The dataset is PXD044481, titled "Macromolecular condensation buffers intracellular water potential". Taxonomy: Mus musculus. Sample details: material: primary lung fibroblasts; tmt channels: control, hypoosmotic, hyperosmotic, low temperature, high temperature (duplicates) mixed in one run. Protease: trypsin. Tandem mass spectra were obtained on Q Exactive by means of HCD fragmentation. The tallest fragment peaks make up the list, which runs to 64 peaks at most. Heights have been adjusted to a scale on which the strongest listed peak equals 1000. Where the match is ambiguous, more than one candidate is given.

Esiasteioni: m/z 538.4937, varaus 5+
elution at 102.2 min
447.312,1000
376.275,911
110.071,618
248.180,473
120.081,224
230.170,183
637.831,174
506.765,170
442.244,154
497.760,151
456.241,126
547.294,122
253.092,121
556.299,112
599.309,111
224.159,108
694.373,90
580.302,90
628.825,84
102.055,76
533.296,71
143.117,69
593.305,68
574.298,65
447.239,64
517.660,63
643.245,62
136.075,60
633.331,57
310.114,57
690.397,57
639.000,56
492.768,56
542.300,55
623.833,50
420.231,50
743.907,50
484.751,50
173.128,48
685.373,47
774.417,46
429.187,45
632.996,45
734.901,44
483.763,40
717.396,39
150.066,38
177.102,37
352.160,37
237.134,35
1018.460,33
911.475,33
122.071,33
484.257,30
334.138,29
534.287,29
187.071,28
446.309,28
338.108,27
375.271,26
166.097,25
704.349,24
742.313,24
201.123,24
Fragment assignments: y2 (447.31) | y1 (376.28) | imm. H (110.07) | imm. F (120.08) | cleaved tag (230.17) | b10(2+) (637.83) | b8(2+) (506.77) | b8-18(2+) (497.76) | b7(2+) (456.24) | b9-18(2+) (547.29) | int(HD) (253.09) | b9(2+) (556.30) | b15(3+) (599.31) | y2(2+) (224.16) | b11(2+) (694.37) | b14(3+) (580.30) | b10-18(2+) (628.83) | imm. E (102.06) | y8(2+) (533.30) | y9-17(2+) (593.31) | b7-18(2+) (447.24) | imm. Y (136.08) | int(HDG) (310.11) | b12(2+) (743.91) | int(IS-28) (173.13) | b11-18(2+) (685.37) | b6 (774.42) | b12-18(2+) (734.90) | b5 (717.40) | int(VHD) (352.16) | int(VH) (237.13) | b7 (911.48) | int(GFE) (334.14) | int(EG) (187.07) | int(IS) (201.12)
Best candidate: [+229.1629]-TGISEGHTVYIVHDGFEGLAK[+229.1629] (confidence 0.99)
Mods: a TMT 6/10/11-plex tag on the N-terminus and a TMT 6/10/11-plex tag on K21 | Chemical formula: C116[13C]8H192N28[15N]2O36 | Precursor mass error: -0.1 ppm | Explained intensity: 74% | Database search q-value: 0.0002